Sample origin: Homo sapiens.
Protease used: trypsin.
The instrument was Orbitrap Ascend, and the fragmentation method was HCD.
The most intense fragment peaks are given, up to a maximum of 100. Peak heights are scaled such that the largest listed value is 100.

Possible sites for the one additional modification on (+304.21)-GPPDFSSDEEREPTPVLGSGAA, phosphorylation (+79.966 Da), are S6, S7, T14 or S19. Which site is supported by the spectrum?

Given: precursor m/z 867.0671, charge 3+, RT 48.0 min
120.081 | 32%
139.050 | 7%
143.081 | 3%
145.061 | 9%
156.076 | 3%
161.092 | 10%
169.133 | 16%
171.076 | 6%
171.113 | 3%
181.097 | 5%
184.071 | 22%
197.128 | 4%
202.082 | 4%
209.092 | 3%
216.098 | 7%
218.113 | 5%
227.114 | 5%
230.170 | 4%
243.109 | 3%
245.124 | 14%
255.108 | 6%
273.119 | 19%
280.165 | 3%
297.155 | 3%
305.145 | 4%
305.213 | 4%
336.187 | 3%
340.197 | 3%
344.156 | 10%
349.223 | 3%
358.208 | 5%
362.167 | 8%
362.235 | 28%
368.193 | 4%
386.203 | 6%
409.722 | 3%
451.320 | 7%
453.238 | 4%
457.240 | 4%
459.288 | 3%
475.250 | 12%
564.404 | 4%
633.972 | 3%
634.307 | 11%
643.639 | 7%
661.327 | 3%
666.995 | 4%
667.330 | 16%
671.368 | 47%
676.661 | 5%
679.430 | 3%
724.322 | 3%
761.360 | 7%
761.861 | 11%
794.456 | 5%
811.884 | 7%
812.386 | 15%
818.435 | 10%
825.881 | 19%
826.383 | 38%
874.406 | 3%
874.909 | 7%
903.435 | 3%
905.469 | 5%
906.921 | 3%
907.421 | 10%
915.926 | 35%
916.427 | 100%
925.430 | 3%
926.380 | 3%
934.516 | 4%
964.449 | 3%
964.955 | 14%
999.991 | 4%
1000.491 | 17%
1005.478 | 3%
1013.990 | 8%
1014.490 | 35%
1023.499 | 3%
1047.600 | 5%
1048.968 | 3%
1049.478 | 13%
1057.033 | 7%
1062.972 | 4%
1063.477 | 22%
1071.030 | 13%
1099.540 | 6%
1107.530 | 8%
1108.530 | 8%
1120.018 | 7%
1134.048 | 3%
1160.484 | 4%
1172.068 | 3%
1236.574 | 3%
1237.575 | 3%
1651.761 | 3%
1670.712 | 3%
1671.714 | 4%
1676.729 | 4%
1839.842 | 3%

Site = T14; peptide = (+304.21)-GPPDFSSDEEREPT(+79.97)PVLGSGAA. y5 at 362.167, y6 at 475.250 and b16 2+ at 1062.972 will fit T14 but will not fit S19. There is a fit between b11 2+ at 761.360, b12 2+ at 825.881 and b8 at 1107.530 and T14, and none between b11 2+ at 761.360, b12 2+ at 825.881 and b8 at 1107.530 and S7. T14 accounts for b11 2+ at 761.360, b12 2+ at 825.881 and b8 at 1107.530, which S6 cannot do.

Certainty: 95%
Interpreted peaks:
120.08  imm(F)
143.08  y2-H2O
161.09  y2
184.07  internal GSG-H2O
202.08  internal GSG
216.10  internal SGA
218.11  y3
273.12  internal GSGA
305.15  y4
305.21  intact tag
344.16  y5-H2O
362.17  y5
362.24  b1
457.24  y6-H2O
459.29  b2
475.25  y6
671.37  b4
761.36  b11 2+
761.86  b11 2+ isotope
818.44  b5
825.88  b12 2+
874.41  b13 2+
905.47  b6
915.93  b14-H3PO4 2+
964.45  b15-H3PO4 2+
1013.99  b16-H3PO4 2+
1062.97  b16 2+
1107.53  b8
1108.53  b8 isotope
1236.57  b9
1237.58  b9 isotope
1676.73  y16-H2O